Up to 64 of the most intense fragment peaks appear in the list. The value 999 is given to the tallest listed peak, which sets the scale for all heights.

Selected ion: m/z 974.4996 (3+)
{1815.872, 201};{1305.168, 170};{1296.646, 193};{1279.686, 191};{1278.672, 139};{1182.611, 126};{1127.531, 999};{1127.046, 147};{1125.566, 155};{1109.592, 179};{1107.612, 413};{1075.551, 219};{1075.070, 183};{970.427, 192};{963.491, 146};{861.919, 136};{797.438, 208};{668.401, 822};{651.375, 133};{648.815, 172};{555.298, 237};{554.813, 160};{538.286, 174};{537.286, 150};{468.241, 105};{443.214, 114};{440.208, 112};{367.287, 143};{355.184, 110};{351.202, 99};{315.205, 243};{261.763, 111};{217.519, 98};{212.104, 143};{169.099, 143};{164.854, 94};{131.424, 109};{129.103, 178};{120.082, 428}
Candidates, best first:
  LAEIHGAENVFDFSLGNPNVEPPVEVK: 60%
Interpreted peaks:
{1815.872, 201} [unassigned];{1305.168, 170} [unassigned];{1296.646, 193} [b12];{1279.686, 191} [y12 M+1];{1278.672, 139} [y12];{1182.611, 126} [unassigned];{1127.531, 999} [b21^2+];{1127.046, 147} [unassigned];{1125.566, 155} [unassigned];{1109.592, 179} [unassigned];{1107.612, 413} [y10];{1075.551, 219} [unassigned];{1075.070, 183} [unassigned];{970.427, 192} [unassigned];{963.491, 146} [unassigned];{861.919, 136} [unassigned];{797.438, 208} [y7];{668.401, 822} [y6];{651.375, 133} [y6-NH3];{648.815, 172} [b12^2+];{555.298, 237} [unassigned];{554.813, 160} [unassigned];{538.286, 174} [unassigned];{537.286, 150} [unassigned];{468.241, 105} [b9^2+];{443.214, 114} [unassigned];{440.208, 112} [unassigned];{367.287, 143} [unassigned];{355.184, 110} [unassigned];{351.202, 99} [unassigned];{315.205, 243} [unassigned];{261.763, 111} [unassigned];{217.519, 98} [unassigned];{212.104, 143} [NP internal];{169.099, 143} [unassigned];{164.854, 94} [unassigned];{131.424, 109} [unassigned];{129.103, 178} [y1-H2O];{120.082, 428} [F immonium]

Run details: Sample: Acididesulfobacillus acetoxydans. Enzyme: trypsin. The instrument was Orbitrap Exploris 480, and the fragmentation method was HCD.